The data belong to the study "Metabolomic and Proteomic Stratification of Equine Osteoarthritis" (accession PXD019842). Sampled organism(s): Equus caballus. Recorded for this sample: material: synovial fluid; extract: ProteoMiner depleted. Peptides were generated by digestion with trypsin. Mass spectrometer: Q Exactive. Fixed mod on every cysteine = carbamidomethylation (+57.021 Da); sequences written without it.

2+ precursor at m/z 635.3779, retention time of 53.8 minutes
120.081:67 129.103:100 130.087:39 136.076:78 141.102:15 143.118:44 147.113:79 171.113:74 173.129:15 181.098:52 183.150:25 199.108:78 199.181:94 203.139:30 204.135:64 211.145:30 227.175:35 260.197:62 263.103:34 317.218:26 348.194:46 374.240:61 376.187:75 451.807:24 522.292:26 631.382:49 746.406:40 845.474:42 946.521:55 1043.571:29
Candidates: no peptide assigned